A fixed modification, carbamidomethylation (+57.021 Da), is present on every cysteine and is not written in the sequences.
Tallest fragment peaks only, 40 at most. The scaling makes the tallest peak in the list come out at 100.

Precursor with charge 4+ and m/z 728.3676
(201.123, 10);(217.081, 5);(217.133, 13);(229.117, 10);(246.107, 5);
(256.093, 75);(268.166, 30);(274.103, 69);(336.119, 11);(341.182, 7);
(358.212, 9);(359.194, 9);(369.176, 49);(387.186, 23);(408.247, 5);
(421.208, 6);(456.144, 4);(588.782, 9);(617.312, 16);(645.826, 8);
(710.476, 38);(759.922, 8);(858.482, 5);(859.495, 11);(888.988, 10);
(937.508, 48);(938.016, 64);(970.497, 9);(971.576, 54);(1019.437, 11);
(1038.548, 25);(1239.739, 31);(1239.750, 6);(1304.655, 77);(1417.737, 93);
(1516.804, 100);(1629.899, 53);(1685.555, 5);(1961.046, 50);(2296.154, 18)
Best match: DASILDGYDSPFLVLASTDDRELNRK [99%]
Modified residues: none | Formula: C126H200N34O45 | Monoisotopic mass: 2909.4407 Da | Error: +0.2 ppm | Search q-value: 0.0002 | Observed mass: 2909.441 Da | Order not fixed by the main ion series: D1-S3, L5-D6, G7-Y8, S17-D20, R21-K26
Peak assignments: y13 = 1516.80, y12 = 1417.74, y11 = 1304.66, b3-H2O = 256.09, b3 = 274.10, y16(2+) 13C = 938.02, y14 = 1629.90, y17 = 1961.05, b4-H2O = 369.18, y16(2+) = 937.51, y18(2+) = 1038.55, b4 = 387.19, y20 = 2296.15, y10(2+) = 617.31, b10-H2O = 1019.44, int(DGY) = 336.12, int(SI) = 201.12, int(LD) = 229.12, y15(2+) = 888.99, int(PFL) = 358.21, a4 = 359.19, int(TD) = 217.08, a3 = 246.11, y6(2+) = 408.25

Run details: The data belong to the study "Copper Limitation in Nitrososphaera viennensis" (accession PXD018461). Derived from Nitrososphaera viennensis EN76. The sample: strain: EN76; material: cells; treatment: copper limitation (TETA chelator); time: 13 days; extract: TRIzol protein extract. The proteins had been digested by trypsin. MS/MS acquired on Q Exactive Plus. The peak lists were processed by MaxQuant, which moves fragments of known charge to their 1+ m/z.